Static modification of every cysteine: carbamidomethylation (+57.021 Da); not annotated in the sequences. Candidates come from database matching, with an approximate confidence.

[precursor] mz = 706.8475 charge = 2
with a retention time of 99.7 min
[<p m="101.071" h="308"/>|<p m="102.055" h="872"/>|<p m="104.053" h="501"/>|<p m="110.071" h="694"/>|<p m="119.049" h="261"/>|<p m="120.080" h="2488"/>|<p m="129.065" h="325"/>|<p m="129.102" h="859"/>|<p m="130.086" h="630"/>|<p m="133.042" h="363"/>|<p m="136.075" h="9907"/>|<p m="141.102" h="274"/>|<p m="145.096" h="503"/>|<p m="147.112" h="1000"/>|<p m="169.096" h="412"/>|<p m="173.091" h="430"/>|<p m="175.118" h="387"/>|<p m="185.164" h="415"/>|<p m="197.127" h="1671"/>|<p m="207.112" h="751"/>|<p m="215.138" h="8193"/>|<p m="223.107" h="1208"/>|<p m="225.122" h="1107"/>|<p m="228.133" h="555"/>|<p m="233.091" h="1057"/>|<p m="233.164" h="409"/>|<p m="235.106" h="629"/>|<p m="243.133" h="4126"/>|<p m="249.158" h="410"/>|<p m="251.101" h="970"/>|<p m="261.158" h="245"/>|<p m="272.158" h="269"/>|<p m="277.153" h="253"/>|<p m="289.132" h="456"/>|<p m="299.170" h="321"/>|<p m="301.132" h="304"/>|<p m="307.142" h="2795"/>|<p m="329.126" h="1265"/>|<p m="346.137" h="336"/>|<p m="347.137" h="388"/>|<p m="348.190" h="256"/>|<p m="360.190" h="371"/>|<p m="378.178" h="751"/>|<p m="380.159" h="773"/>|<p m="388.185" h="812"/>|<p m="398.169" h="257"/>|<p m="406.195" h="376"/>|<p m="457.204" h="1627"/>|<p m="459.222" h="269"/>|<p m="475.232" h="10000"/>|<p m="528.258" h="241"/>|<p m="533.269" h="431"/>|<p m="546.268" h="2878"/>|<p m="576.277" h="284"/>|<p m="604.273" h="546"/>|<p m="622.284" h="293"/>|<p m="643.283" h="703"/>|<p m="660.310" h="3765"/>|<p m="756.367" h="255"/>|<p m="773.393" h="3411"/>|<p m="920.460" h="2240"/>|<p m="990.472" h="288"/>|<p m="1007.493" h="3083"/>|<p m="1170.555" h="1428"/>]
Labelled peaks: y1 +K (147.112), y2 +C (307.142), y3 +A (378.178), y4 +P (475.232), y5 +A (546.268), y6 +N (660.310), y7 +L (773.393), y8 +F (920.460), y9 +S (1007.493), y10 +Y (1170.555), b2 +EL (243.133), b3 +Y (406.195), y1-H2O (129.102), y1-NH3 (130.086), y2-H2O (289.132), y6-NH3 (643.283), y7-NH3 (756.367), y9-NH3 (990.472), b2-H2O (225.122), b3-H2O (388.185), b5-H2O (622.284), a1 (102.055), a2 (215.138), internal AP-CO (141.102), internal AP (169.096), internal SF-CO (207.112), internal YS-CO (223.107), internal LN (228.133), internal YS-H2O (233.091), internal FL-CO (233.164), internal SF (235.106), internal LY-CO (249.158), internal YS (251.101), internal FL (261.158), internal LY (277.153), internal LNA (299.170), internal PAC (329.126), internal SFL (348.190), internal YSF-H2O (380.159), internal YSF (398.169), imm F (120.080), imm C(cam) (133.042), imm Y (136.075)
Match: ELYSFLNAPACK
Confidence: 0.99
PTMs: only the fixed ones
Theoretical neutral mass: 1411.6806 Da
Explained intensity: 87%
Backbone bonds with an ion: 10 of 11
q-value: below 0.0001
Order not fixed by the main ion series: E1-L2

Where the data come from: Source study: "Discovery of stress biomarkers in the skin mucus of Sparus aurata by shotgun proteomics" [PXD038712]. The biological source of the sample is Sparus aurata. Digestion protease: trypsin. The instrument in this experiment was Q Exactive.